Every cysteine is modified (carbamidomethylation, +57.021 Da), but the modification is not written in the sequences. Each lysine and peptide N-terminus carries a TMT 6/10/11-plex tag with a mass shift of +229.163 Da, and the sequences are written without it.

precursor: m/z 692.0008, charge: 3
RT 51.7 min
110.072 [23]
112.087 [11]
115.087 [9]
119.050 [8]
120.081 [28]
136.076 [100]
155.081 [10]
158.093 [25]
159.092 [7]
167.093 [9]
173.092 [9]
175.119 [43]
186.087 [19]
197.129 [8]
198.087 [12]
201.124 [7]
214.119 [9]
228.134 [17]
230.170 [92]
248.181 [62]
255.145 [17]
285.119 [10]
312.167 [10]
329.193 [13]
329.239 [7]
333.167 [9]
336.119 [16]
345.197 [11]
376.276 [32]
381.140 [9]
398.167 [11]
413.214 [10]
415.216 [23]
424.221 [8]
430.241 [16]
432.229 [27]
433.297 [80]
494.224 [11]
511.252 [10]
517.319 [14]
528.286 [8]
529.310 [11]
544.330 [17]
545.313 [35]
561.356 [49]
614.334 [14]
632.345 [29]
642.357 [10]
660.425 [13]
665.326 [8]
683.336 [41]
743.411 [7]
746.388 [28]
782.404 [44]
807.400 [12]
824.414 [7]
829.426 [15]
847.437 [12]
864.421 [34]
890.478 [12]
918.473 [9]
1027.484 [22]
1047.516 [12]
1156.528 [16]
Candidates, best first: {"DSISNTAEYGDYVTGPR": "99%"}
Chemical formula: C86[13C]4H137N22[15N]O33
Explained intensity: 53%
Bond coverage: 14 of 16
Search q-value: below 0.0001
Precursor neutral mass: 2072.981 Da
Residues the ladder does not order: D11-Y12, G15-P16
Peaks accounted for:
112.087  immonium R-17
136.076  immonium Y
155.081  int GP
158.093  y(1)-17
173.092  int TA
175.119  y(1)
201.124  int SI
230.170  cleaved tag
255.145  y(2)-17
312.167  y(3)-17
329.193  y(3)
336.119  int YGD
345.197  b(1)
413.214  y(4)-17
430.241  y(4)
432.229  b(2)
517.319  a(3)
529.310  y(5)
545.313  b(3)
614.334  b(4)-18
632.345  b(4)
746.388  b(5)
807.400  y(7)
829.426  b(6)-18
847.437  b(6)
864.421  y(8)
890.478  a(7)
918.473  b(7)
1027.484  y(9)
1047.516  b(8)
1156.528  y(10)

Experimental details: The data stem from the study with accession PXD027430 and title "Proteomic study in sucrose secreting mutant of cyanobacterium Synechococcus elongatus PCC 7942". Taxonomy: Synechococcus elongatus PCC 7942 = FACHB-805. Proteomic analysis of a Synechococcus elongatus PCC 7942 strain engineered for inducible sucrose secretion, to see how sucrose export changes the proteome. Samples were TMT-labelled and pooled, so the single run holds several conditions mixed together. The digestion used trypsin. Acquired on Q Exactive HF.